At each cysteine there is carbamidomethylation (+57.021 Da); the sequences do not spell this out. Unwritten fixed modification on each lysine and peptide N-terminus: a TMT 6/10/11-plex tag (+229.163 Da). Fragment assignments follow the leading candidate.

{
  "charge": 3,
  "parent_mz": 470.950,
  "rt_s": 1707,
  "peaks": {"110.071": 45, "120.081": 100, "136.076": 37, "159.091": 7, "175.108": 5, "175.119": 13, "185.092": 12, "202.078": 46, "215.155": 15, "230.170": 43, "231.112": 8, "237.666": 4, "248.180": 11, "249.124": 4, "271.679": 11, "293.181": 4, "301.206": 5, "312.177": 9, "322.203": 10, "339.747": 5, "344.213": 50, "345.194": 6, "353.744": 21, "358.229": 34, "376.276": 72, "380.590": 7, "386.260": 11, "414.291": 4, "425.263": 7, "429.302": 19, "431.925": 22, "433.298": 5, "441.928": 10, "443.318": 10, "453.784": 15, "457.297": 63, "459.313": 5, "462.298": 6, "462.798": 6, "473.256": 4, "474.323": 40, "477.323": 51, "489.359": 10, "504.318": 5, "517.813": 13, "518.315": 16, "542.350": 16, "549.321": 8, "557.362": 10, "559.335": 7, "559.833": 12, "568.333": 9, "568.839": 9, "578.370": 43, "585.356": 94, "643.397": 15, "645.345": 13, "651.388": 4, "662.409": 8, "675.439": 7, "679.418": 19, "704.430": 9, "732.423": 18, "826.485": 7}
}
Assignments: 376.276 y1 | 477.323 y2 | 578.370 y3 | 679.418 y4 | 826.485 y5 | 344.213 b1 | 457.297 b2 | 585.356 b3 | 732.423 b4 | 459.313 y2-H2O | 568.333 b3-NH3 | 429.302 a2 | 557.362 a3 | 704.430 a4 | 231.112 internal FT-H2O | 249.124 internal FT | 120.081 imm F | 230.170 tag ion
Hits:
1. NIQFTTTK (prob. 99%)
Modifications: only the fixed ones
Calculated monoisotopic mass: 1409.8284 Da
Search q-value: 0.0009
Measured neutral mass: 1409.828 Da

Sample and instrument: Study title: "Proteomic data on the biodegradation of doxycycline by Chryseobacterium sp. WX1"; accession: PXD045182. Sample from Chryseobacterium sp. P567. Sample conditions: strain: WX1; material: cells; time: 24 h; medium: doxycycline degradation medium. Proteins were proteolysed with trypsin. Instrument: Orbitrap Exploris 480; fragmentation: HCD.